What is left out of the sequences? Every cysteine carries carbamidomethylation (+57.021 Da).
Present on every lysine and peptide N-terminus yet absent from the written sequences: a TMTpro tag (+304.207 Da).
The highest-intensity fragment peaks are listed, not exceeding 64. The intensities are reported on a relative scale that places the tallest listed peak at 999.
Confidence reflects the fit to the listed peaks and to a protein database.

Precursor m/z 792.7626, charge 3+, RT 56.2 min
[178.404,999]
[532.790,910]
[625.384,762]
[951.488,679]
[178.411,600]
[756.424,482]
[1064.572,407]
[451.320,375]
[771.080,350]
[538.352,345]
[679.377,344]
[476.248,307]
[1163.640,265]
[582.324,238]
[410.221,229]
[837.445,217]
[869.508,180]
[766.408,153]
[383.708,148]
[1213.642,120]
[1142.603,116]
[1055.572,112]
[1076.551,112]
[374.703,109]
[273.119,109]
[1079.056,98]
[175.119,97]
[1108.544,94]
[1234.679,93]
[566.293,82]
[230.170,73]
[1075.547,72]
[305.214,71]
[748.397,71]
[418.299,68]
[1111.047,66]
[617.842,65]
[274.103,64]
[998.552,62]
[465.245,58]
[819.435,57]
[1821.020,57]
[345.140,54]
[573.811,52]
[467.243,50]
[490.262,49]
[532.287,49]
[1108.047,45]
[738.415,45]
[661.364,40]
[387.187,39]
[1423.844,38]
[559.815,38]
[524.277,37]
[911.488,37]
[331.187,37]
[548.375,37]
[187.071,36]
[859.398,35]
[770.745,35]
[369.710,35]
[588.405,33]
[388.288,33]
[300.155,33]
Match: CTLSANLVASGELMSSK (99%)
Calculated mass: 2375.2686 Da
Intensity explained: 51%
Cleavages seen: 16 of 16
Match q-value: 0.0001
Species: Homo sapiens
Precursor neutral mass: 2375.266 Da
Stretches of unproven order: none
Fragment annotation: 187.071 GE internal | 273.119 SAN internal | 274.103 SGE internal | 300.155 GEL internal | 305.214 intact tag | 345.140 ASGE internal | 369.710 y4-H2O++ | 387.187 SGEL internal | 451.320 y1 | 465.245 b1 | 538.352 y2 | 566.293 b2 | 625.384 y3 | 661.364 b3-H2O | 679.377 b3 | 738.415 y4-H2O | 748.397 b4-H2O | 756.424 y4 | 766.408 b4 | 819.435 b5-H2O | 837.445 b5 | 869.508 y5 | 951.488 b6 | 998.552 y6 | 1055.572 y7 | 1064.572 b7 | 1142.603 y8 | 1163.640 b8 | 1213.642 y9 | 1234.679 b9

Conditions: Origin (species): Homo sapiens. Cleaved with trypsin. Fragmentation by HCD; spectra measured on Orbitrap Fusion Lumos.